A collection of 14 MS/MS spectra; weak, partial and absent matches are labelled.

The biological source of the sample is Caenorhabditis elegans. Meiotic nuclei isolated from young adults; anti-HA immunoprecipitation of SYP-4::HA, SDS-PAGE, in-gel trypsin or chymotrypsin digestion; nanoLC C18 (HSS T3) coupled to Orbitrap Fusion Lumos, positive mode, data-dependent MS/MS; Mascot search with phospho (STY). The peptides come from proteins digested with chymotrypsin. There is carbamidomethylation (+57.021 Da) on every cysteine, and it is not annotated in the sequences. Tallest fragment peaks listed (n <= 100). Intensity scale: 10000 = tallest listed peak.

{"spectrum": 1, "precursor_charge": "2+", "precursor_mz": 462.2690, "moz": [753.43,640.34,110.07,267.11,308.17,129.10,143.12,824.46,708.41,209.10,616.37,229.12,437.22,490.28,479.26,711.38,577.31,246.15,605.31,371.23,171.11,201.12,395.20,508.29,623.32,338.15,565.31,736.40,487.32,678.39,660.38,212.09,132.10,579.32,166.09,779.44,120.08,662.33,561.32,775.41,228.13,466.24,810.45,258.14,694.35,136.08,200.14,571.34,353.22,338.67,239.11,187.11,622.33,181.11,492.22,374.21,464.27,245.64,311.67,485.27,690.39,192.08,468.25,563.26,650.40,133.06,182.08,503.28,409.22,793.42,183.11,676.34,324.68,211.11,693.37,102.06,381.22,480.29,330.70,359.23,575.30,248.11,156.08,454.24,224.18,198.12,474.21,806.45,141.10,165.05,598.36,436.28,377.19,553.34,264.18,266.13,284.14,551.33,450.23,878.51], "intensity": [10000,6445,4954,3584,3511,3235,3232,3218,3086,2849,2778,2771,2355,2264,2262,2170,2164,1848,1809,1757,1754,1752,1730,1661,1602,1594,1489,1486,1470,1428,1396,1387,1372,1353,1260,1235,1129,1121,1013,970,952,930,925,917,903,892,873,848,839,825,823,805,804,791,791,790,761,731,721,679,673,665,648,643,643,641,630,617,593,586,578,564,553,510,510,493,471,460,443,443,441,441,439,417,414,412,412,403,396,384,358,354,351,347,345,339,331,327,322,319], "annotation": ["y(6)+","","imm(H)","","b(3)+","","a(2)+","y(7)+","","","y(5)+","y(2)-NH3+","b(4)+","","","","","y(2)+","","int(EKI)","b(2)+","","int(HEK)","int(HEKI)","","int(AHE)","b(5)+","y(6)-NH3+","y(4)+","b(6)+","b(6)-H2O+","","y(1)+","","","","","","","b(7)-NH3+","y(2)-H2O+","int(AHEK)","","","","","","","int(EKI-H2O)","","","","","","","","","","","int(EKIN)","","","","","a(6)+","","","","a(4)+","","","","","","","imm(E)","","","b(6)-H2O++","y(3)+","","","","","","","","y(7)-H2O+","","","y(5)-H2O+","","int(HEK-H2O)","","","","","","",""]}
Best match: VAHEKINL (0.99)
PTMs: none
Monoisotopic mass: 922.5236 Da
Precursor mass error: -0.2 ppm
Matched intensity: 46%

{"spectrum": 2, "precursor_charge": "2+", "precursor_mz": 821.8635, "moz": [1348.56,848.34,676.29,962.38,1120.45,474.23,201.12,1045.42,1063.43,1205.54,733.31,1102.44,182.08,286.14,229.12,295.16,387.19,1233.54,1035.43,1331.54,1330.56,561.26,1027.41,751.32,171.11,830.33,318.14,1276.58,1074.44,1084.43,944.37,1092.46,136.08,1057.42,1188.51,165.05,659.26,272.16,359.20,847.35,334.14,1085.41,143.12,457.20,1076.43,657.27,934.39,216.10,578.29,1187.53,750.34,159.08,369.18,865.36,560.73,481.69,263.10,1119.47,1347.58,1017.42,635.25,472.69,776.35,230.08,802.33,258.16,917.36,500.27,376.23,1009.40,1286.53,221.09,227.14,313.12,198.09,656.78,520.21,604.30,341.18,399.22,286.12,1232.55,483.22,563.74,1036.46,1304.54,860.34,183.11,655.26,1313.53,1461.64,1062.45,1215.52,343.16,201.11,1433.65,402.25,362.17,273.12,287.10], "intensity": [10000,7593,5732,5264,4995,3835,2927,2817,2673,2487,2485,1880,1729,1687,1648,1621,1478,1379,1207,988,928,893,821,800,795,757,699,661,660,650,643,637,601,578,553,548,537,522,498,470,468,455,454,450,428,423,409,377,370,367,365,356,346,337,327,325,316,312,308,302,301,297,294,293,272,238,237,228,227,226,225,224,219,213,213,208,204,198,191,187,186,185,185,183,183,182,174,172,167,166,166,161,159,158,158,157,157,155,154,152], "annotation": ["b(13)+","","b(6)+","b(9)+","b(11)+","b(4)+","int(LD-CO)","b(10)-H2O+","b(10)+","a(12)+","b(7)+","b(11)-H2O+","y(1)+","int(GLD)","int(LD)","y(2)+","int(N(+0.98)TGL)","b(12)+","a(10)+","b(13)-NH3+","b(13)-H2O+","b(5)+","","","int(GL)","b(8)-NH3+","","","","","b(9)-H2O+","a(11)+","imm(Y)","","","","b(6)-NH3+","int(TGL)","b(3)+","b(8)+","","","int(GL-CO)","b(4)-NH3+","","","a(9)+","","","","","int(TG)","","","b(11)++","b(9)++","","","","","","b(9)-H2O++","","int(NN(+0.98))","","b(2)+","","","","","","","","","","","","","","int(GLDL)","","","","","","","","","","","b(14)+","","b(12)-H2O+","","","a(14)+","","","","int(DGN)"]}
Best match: RTTDSDGNN(+0.98)TGLDLY (0.50) or RTTDSDGN(+0.98)NTGLDLY (0.45)
Too few site-determining ions to place the modification firmly.

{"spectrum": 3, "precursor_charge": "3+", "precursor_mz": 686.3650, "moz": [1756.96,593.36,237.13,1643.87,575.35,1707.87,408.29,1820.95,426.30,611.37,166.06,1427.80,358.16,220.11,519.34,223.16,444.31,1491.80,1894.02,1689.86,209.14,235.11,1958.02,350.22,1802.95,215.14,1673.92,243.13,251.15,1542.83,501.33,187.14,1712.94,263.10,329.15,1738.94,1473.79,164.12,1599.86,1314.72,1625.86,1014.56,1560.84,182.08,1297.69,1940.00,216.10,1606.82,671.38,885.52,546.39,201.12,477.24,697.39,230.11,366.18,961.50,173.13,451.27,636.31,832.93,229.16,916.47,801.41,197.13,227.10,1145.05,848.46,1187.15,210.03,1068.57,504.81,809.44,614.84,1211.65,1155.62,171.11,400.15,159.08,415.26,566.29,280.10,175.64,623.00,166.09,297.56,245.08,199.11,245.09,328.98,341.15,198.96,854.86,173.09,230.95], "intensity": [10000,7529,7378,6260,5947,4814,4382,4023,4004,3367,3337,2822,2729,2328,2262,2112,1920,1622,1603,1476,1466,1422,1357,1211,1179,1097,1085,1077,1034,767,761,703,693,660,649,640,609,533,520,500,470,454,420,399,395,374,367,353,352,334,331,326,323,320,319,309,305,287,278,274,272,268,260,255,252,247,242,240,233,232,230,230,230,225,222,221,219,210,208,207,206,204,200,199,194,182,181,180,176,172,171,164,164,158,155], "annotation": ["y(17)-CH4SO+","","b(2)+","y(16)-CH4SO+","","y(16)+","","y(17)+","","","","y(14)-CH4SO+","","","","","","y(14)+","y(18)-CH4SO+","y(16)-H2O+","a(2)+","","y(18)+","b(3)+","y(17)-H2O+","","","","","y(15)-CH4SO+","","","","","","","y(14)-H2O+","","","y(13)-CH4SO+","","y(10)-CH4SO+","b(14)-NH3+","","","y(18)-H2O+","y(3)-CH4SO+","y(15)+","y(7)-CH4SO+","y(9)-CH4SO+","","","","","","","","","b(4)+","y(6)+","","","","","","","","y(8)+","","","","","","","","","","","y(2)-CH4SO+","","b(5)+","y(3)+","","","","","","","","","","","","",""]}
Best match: VHITDISGRETIVRVTGGM(+15.99) (0.90)
PTMs: oxidation on M19
Monoisotopic mass: 2056.0735 Da
Precursor mass error: -0.2 ppm
Matched intensity: 46%

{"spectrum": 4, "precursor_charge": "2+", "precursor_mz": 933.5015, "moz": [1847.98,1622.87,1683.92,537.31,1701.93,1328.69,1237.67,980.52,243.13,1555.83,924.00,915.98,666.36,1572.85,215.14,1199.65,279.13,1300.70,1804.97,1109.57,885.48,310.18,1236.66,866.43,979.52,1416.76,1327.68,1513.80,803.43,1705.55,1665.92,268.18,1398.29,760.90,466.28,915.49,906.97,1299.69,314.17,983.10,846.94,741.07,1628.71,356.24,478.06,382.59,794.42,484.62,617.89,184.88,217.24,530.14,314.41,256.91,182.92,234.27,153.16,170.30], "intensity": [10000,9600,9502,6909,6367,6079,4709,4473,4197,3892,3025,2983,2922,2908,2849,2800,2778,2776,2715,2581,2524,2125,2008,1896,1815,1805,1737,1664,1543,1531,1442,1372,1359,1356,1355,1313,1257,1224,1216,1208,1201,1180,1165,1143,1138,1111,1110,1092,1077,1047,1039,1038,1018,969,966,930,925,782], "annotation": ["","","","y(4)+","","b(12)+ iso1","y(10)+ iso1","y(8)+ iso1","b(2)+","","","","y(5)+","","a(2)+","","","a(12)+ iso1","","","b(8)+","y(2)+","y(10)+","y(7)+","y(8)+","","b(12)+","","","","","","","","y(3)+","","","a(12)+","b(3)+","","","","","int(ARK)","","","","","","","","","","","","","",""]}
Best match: LEATGRKEIAEEARKY at M+2 (0.99)
PTMs: none
Monoisotopic mass: 1862.9850 Da
Matched intensity: 36%

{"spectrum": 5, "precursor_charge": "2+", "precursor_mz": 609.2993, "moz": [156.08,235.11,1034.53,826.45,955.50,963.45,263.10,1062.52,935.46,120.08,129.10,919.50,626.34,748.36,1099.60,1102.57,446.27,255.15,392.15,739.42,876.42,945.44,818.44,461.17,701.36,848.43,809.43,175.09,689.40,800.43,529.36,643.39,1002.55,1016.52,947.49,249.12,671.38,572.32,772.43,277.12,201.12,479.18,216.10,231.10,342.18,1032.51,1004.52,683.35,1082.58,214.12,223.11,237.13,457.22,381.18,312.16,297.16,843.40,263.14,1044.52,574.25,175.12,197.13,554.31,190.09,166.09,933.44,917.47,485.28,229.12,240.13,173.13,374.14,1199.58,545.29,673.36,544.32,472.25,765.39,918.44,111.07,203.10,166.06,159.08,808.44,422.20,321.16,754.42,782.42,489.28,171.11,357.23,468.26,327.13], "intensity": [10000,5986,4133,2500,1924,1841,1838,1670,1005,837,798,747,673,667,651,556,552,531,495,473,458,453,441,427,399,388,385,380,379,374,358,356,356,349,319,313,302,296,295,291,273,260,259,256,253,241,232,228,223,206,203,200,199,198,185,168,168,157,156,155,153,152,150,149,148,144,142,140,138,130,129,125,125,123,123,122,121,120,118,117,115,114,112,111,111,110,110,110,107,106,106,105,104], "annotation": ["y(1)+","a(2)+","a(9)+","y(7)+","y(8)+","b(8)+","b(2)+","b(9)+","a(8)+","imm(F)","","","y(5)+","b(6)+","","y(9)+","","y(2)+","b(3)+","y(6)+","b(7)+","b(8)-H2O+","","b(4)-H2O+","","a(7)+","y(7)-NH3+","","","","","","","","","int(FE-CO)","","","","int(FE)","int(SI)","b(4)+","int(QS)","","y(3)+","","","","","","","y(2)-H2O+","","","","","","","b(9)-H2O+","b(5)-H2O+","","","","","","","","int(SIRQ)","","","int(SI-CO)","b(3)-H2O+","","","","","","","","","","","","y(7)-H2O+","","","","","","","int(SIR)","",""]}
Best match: DFESIRQSVH (0.99)
PTMs: none
Monoisotopic mass: 1216.5836 Da
Precursor mass error: +0.3 ppm
Matched intensity: 75%

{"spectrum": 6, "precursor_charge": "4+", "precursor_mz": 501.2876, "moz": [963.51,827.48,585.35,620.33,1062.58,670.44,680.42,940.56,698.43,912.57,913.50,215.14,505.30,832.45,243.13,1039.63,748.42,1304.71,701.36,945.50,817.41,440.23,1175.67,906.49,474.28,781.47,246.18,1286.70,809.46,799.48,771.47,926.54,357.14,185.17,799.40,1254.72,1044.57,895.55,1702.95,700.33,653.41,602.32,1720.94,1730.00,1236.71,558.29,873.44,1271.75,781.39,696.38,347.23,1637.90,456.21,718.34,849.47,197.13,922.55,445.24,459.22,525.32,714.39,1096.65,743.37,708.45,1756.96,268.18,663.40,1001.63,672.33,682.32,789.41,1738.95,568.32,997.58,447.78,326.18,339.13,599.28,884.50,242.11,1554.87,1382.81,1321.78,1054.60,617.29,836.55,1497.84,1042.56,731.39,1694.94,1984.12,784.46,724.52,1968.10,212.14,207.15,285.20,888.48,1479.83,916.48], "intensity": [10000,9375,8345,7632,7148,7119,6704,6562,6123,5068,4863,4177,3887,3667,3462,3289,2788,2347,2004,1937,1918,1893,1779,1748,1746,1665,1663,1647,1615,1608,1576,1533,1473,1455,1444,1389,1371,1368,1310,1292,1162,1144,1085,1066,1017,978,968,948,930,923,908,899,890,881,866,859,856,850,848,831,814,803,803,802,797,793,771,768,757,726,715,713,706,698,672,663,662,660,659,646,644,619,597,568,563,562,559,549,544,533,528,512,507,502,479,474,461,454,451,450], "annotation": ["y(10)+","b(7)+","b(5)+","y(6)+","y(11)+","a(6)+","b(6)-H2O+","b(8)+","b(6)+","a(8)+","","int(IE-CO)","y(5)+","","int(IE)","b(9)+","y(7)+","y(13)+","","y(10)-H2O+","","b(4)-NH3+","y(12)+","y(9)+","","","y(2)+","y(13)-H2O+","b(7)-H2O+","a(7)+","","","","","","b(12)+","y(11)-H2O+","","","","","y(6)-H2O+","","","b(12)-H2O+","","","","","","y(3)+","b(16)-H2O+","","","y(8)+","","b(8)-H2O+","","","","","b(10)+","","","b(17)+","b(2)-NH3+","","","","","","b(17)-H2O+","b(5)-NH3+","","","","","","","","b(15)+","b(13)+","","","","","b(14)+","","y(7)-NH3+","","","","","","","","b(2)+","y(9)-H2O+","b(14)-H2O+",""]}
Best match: KRGDKIEIVGGTKDGTTVK (0.99)
PTMs: none
Monoisotopic mass: 2001.1219 Da
Precursor mass error: -0.3 ppm
Matched intensity: 68%

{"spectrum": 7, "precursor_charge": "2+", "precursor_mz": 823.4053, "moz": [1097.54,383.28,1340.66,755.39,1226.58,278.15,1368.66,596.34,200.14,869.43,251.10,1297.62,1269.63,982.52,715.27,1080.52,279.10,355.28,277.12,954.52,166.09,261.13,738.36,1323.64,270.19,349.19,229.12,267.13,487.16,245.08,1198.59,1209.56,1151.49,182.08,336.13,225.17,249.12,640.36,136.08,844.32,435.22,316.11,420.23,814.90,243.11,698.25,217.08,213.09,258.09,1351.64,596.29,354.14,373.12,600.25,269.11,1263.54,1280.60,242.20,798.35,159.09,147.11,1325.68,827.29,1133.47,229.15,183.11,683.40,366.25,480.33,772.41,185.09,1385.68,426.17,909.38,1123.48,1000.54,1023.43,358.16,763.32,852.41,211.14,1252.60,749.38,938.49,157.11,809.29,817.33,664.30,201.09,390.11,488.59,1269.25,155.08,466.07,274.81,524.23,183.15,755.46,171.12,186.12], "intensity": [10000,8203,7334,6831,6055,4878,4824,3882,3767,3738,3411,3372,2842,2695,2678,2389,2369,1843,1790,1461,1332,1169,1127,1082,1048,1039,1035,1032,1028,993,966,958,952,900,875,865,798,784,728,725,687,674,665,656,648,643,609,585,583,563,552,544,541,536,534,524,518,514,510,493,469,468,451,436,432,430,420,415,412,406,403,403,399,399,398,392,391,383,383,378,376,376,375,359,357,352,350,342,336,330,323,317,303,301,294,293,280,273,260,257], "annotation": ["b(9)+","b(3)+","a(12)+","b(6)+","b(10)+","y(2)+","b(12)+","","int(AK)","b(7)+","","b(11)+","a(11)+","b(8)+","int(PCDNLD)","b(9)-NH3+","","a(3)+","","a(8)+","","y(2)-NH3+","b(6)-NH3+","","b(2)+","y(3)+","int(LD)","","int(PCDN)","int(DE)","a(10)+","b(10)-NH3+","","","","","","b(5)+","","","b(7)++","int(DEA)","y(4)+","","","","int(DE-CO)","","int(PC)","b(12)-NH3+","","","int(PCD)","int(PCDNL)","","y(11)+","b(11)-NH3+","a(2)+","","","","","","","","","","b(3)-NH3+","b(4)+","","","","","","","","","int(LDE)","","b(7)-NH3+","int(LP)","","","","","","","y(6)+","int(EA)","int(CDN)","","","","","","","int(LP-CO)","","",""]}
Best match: RILPCDNLDEAAKM (0.99)
PTMs: only the fixed ones
Monoisotopic mass: 1644.7964 Da
Precursor mass error: -0.2 ppm
Matched intensity: 71%

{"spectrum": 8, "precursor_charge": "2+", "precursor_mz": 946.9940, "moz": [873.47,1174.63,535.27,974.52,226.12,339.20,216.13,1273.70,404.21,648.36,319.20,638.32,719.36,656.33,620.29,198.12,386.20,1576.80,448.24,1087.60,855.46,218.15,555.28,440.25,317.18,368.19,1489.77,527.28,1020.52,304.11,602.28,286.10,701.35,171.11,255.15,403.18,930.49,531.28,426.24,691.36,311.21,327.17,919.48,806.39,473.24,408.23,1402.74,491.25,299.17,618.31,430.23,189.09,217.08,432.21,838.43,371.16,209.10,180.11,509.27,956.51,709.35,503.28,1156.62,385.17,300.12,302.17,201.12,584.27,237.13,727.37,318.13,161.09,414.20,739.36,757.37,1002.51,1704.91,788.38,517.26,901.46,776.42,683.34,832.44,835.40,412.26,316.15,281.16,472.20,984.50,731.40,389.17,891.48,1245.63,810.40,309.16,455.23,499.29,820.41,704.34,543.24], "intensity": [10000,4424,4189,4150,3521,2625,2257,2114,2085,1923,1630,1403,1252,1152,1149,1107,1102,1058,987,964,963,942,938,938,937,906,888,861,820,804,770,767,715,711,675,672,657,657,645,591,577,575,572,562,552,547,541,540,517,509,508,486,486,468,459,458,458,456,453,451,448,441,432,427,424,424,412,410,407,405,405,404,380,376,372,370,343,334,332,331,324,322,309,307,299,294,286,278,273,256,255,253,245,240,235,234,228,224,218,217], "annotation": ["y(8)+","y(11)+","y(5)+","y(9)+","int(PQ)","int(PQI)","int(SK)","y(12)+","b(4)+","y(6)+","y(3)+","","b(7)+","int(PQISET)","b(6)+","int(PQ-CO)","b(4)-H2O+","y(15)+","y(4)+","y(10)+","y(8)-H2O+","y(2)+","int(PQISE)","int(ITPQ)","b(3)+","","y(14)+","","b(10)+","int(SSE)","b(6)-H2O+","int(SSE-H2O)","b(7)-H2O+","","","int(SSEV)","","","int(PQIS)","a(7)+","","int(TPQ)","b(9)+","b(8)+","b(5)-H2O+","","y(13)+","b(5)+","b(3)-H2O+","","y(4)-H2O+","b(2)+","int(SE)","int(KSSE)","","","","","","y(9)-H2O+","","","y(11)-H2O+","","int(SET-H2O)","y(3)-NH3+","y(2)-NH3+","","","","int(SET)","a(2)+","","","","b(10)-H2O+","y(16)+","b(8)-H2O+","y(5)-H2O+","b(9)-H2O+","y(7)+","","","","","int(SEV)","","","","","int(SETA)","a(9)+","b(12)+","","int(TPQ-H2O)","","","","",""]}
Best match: TSKSSEVSITPQISETAK (0.99)
PTMs: none
Monoisotopic mass: 1891.9739 Da
Precursor mass error: -0.2 ppm
Matched intensity: 81%

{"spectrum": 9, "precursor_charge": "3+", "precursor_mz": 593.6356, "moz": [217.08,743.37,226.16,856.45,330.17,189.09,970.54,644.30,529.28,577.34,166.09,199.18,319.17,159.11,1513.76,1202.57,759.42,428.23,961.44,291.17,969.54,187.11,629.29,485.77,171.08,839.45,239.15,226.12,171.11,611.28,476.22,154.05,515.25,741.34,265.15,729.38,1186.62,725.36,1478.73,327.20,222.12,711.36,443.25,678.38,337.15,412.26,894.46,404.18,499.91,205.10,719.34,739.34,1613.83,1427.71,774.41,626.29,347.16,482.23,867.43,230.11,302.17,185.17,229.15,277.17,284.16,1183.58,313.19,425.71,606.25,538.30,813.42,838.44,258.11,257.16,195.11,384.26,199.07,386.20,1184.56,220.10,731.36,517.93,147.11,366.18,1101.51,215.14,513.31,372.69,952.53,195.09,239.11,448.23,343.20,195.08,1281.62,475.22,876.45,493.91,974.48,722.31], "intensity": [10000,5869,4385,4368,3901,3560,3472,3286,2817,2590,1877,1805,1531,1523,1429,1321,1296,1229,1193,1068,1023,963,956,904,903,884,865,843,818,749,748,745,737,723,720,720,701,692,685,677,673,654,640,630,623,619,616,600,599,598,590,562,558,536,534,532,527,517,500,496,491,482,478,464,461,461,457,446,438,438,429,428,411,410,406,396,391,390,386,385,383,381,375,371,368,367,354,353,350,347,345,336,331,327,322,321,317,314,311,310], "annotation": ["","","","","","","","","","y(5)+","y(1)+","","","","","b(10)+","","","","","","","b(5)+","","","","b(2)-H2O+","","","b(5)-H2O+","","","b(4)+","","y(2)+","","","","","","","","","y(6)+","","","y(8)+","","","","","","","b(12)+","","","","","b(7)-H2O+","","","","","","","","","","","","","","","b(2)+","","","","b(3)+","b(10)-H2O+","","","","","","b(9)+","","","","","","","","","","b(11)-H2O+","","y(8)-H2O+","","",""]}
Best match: KQEENKQSETPKSVF (0.90)
PTMs: none
Monoisotopic mass: 1777.8846 Da
Precursor mass error: +0.2 ppm
Matched intensity: 14%

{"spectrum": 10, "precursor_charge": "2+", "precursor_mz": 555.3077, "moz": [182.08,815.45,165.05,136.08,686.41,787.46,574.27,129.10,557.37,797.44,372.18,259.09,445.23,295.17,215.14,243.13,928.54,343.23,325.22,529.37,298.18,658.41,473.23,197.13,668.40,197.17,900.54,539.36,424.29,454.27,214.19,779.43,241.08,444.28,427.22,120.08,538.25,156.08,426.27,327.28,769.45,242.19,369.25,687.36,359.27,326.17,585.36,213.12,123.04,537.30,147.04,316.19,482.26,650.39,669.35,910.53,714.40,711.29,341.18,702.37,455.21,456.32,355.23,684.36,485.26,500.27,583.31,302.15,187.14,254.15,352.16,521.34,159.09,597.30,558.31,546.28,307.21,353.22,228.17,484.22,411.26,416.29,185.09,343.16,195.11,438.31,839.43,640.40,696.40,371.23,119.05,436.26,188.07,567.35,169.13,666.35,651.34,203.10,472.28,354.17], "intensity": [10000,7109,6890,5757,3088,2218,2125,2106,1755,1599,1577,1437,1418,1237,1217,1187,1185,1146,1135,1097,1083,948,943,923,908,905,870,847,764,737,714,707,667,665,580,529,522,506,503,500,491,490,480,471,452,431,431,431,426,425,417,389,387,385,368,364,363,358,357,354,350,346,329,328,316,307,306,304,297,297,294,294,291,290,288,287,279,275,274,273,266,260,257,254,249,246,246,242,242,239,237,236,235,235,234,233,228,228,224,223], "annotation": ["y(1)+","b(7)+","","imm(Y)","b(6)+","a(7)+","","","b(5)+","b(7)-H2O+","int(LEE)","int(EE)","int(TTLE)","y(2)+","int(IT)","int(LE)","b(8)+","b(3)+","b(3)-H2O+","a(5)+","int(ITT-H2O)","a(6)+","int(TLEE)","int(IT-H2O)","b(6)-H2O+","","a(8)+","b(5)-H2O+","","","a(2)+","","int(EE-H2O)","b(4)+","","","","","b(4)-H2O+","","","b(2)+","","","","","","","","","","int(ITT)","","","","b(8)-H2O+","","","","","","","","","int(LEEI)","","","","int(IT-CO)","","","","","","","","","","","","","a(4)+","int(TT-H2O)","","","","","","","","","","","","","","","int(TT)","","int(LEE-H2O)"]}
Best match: KITTLEEIY (0.99)
PTMs: none
Monoisotopic mass: 1108.6016 Da
Precursor mass error: -0.7 ppm
Matched intensity: 63%

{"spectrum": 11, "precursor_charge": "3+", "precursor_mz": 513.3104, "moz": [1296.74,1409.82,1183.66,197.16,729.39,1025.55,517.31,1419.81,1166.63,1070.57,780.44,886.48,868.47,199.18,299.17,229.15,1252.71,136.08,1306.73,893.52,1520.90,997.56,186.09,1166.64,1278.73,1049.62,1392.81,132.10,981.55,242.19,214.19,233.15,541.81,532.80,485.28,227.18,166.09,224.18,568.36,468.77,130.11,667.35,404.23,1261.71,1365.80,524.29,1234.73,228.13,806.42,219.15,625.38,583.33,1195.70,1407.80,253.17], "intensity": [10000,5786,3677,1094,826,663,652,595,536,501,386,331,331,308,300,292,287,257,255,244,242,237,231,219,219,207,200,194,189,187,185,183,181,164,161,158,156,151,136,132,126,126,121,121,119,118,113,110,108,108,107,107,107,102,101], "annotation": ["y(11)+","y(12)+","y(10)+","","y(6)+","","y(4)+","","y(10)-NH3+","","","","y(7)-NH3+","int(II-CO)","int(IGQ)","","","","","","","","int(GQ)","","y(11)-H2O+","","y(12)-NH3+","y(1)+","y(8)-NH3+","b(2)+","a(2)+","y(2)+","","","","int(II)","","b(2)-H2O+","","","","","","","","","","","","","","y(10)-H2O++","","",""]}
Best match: KIIGQIRPDRQTL (0.99)
PTMs: none
Monoisotopic mass: 1536.9100 Da
Precursor mass error: -0.4 ppm
Matched intensity: 75%

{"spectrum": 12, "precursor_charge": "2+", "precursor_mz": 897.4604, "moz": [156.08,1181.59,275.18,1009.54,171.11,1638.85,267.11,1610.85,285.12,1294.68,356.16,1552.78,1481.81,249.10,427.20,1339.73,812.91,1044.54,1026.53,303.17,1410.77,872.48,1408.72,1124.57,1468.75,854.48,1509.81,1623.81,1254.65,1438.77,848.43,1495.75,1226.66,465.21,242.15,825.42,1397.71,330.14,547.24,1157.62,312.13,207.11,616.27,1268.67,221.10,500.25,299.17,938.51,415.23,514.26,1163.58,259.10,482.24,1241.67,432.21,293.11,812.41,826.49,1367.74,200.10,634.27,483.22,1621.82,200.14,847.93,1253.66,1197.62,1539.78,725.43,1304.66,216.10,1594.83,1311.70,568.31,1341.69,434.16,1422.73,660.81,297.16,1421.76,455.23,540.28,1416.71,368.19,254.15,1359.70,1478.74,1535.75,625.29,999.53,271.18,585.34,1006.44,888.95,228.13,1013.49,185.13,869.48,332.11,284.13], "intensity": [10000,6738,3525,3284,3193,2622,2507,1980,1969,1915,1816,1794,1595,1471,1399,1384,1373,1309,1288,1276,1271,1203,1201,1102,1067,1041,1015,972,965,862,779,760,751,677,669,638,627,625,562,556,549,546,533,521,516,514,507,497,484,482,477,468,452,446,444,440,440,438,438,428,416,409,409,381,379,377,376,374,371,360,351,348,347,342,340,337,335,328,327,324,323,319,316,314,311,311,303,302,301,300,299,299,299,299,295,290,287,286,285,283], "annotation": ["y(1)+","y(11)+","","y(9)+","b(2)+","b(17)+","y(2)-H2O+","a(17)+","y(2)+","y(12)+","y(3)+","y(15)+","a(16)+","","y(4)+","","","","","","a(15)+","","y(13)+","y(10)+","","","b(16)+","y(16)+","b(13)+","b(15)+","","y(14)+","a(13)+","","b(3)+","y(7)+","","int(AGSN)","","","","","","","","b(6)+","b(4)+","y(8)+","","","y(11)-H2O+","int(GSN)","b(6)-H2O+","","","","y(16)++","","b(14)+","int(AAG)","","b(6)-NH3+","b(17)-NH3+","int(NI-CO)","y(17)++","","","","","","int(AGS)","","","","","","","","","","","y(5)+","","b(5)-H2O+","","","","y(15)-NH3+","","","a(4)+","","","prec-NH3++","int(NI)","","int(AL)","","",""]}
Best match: VAAGSNIGDALREIAAEH (0.99)
PTMs: none
Monoisotopic mass: 1792.9068 Da
Precursor mass error: -0.3 ppm
Matched intensity: 65%

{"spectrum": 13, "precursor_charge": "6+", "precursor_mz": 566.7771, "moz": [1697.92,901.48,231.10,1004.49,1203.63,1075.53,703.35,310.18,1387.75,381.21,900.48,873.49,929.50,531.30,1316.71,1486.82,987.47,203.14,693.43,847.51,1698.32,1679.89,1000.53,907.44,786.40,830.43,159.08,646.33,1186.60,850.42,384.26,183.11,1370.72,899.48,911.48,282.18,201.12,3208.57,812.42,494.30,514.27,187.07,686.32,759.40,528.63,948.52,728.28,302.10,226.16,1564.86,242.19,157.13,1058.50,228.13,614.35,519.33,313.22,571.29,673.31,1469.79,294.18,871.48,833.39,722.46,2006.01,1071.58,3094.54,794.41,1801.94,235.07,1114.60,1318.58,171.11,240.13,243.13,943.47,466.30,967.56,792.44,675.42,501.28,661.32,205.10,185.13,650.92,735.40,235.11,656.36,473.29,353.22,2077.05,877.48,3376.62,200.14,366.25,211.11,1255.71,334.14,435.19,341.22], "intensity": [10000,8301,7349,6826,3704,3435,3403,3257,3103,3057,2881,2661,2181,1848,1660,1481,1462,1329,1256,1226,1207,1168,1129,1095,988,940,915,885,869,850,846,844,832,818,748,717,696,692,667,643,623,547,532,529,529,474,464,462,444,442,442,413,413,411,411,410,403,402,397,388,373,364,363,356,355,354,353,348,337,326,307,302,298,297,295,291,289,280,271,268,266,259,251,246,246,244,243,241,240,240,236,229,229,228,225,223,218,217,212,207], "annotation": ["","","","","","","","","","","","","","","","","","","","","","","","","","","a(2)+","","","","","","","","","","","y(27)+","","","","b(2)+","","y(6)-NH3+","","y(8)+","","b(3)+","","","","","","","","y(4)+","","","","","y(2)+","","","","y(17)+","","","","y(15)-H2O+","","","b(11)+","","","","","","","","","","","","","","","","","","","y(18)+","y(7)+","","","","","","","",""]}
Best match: DADLKKMEEEEAGEEKEEVEKATEQPKKF at M+1 (0.90)
PTMs: none
Monoisotopic mass: 3393.6134 Da
Matched intensity: 5%

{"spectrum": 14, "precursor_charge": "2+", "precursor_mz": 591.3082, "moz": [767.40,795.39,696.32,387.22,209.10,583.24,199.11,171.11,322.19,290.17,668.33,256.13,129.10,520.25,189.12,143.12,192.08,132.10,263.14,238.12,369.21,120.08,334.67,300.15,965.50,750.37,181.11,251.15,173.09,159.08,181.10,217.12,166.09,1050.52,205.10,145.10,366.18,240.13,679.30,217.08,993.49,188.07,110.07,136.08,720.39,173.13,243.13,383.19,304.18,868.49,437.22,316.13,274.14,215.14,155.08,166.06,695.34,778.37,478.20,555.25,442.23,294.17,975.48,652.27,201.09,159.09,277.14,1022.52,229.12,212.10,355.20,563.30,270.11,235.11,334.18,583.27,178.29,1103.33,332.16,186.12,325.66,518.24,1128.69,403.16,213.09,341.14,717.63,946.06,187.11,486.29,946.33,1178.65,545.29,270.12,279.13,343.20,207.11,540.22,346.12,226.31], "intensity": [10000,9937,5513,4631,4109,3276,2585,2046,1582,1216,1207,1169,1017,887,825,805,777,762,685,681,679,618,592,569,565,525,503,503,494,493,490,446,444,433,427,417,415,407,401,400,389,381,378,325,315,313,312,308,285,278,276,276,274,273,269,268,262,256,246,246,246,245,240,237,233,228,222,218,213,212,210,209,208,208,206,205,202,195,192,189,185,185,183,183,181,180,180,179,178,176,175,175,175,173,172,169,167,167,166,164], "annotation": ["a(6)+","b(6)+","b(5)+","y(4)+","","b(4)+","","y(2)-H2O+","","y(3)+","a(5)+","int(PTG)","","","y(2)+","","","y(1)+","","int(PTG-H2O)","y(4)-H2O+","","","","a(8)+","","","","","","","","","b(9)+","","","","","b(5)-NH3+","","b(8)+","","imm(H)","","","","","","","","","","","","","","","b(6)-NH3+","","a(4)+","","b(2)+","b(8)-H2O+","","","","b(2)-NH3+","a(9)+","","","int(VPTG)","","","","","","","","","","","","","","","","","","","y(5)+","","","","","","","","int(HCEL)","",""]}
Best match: RHCELVPTGL (0.99)
PTMs: only the fixed ones
Monoisotopic mass: 1180.6023 Da
Precursor mass error: -0.4 ppm
Matched intensity: 60%